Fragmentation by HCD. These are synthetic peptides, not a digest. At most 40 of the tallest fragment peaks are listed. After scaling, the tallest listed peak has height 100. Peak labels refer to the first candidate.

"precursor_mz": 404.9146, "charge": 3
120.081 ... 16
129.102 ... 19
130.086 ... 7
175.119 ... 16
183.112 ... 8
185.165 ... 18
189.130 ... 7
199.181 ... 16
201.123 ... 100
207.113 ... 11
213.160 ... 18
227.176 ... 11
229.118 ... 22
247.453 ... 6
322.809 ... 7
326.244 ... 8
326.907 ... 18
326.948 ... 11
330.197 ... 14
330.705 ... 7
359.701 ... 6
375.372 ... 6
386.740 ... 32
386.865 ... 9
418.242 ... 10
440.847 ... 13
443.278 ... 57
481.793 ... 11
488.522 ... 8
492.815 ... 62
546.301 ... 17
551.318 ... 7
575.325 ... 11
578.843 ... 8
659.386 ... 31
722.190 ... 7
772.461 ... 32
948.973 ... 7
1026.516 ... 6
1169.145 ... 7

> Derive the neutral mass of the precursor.
1211.722 Da, found by subtracting 1.00728 from the m/z and multiplying the difference by 3.

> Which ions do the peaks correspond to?
mz,ion
175.119,y1 +R
418.242,y3 +KD
546.301,y4 +Q
659.386,y5 +L
330.197,y5^2
772.461,y6 +L
386.740,y6^2
443.278,y7^2 +L
492.815,y8^2 +V
229.118,b2 +DL
201.123,a2
185.165,int LV-CO
199.181,int LL-CO
213.160,int LV
227.176,int LL
326.244,int LVL

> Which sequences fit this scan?
DLVLLLQKDR [99%]

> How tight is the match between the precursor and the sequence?
Compared with the calculated m/z (404.9152), the error amounts to -1.5 ppm.

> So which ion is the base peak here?
The peak at m/z 201.123 is assigned to a2, which represents the first 2 residues (DL), charge 1+, minus CO.

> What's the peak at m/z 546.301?
That peak, m/z 546.301, is y4: the last 4 residues (QKDR), charge 1+.

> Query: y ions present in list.
y1, y3, y4, y5, y6, y7 and y8.